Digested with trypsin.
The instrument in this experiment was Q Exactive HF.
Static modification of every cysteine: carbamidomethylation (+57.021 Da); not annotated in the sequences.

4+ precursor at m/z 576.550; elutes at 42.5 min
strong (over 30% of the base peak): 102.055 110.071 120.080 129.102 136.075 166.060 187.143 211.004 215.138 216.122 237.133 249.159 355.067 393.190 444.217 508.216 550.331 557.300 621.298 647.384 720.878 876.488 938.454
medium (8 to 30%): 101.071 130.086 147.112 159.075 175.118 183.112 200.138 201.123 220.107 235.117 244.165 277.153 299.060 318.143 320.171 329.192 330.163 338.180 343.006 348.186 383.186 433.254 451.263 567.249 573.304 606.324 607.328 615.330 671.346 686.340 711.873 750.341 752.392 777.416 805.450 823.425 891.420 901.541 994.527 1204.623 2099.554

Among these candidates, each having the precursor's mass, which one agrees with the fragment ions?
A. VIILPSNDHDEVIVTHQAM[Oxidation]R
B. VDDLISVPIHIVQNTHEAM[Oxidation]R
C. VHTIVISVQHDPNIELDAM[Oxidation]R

C
Per candidate, the matched b and y ions number 3 for A, 2 for B and 12 for C.

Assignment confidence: 0.99
Assignments: Imm-Q at 101.071 | Imm-E at 102.055 | Imm-H at 110.071 | y(1) at 175.118 | b(2) at 237.133 | b(3)-H2O at 320.171 | y(3)-CH4SO at 329.192 | b(3) at 338.180 | y(3) at 393.190 | b(4)-H2O at 433.254 | y(4)-CH4SO at 444.217 | b(4) at 451.263 | y(4) at 508.216 | b(5) at 550.331 | y(5)-CH4SO at 557.300 | b(11)-H2O 2+ at 606.324 | b(11) 2+ at 615.330 | y(5) at 621.298 | y(6)-CH4SO at 686.340 | b(13)-H2O 2+ at 711.873 | b(13) 2+ at 720.878 | y(6) at 750.341 | b(14) 2+ at 777.416